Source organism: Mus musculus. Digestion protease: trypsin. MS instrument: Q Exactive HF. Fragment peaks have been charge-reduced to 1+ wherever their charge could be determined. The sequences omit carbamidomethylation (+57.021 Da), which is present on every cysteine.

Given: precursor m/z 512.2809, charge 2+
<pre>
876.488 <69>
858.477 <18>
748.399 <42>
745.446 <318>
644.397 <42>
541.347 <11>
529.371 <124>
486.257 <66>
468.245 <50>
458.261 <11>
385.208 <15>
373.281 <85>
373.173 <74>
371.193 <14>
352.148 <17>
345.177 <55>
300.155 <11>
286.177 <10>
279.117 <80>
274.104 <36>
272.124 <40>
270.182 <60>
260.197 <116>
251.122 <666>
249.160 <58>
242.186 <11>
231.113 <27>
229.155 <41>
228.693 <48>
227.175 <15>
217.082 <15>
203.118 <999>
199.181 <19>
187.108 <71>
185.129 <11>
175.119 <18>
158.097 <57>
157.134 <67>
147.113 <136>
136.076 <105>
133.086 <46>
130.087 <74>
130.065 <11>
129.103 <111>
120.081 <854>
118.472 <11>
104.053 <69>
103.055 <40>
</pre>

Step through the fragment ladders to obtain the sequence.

Precursor neutral mass is 1022.547 Da (m/z 512.2809, charge state 2+).

y ions: C-terminus first, starting mass water plus a proton (19.018):
y1 147.113: +128.095 = K
y2 260.197: +113.084 = L/I
y3 373.281: +113.084 = L/I
y? 529.371: +156.090 = a gap that could be R, or G + V
y? 644.397: +115.026 = D
y? 745.446: +101.049 = T
y? 876.488: +131.042 = M
Step from the final y ion to the whole peptide (MH+): 147.07 = F

Reading, N- to C-terminus: FMTD[gap 156.090]LLK (unresolved stretches are given as masses). Mass does not tell L from I, so L stands for either.

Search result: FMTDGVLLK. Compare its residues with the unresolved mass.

- GV: calculated 156.090, observed 156.090
The peptide's calculated mass is 1022.547 Da.

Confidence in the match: confident
Fragment ions: immonium M (104.053); immonium F (120.081); y1-H2O (129.103); y1-NH3 (130.087); y1 (147.113); internal LL-CO (199.181); internal TD (217.082); internal LL (227.175); y2-H2O (242.186); a2 (251.122); y2 (260.197); internal GVL (270.182); internal DGV (272.124); internal TDG (274.104); b2 (279.117); internal TDGV (373.173); y3 (373.281); internal DGVL (385.208); y5 (529.371); y6 (644.397); y7 (745.446); y8-H2O (858.477); y8 (876.488)